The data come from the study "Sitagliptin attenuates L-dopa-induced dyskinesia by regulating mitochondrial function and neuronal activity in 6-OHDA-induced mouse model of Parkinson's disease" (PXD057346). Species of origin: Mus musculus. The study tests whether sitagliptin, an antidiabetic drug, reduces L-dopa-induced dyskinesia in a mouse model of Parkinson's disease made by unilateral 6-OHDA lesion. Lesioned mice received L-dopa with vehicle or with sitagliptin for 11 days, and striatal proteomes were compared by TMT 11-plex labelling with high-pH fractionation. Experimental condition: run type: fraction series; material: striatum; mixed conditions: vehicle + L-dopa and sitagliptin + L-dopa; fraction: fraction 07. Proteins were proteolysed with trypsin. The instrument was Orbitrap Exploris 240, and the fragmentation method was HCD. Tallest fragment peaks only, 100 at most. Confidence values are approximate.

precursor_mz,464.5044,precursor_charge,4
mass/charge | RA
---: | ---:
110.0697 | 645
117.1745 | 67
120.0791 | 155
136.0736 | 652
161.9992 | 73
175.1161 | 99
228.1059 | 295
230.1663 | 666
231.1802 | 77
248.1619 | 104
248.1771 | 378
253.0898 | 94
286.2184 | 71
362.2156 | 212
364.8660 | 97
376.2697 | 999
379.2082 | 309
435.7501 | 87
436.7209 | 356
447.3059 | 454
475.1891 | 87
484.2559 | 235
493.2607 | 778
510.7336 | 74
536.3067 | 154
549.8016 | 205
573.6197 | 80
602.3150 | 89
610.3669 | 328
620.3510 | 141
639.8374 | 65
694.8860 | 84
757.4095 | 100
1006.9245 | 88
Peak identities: 376.2697 y1 +K[+229.1629]; 447.3059 y2 +A; 610.3669 y3 +Y; 362.2156 b4 2+; 435.7501 b5 2+ +F; 493.2607 b6 2+ +D; 549.8016 b7 2+ +L; 484.2559 b6-H2O 2+; 253.0898 internal DH; 620.3510 internal K[+229.1629]FD; 757.4095 internal DHK[+229.1629]F; 110.0697 imm. H; 120.0791 imm. F; 136.0736 imm. Y; 230.1663 cleaved tag
Top hit: LDHK[+229.1629]FDLM[+15.9949]YAK[+229.1629]
Conf.: confident
PTMs: a TMT 6/10/11-plex tag on K4, oxidation on M8 and a TMT 6/10/11-plex tag on K11
Formula: C80[13C]8H137N17[15N]2O22S
Calculated mass: 1854.0115 Da
Explained intensity: 68%
Bond coverage: 7 of 10
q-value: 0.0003
Neutral mass: 1853.988 Da
Order not shown by the fragments: L1-K4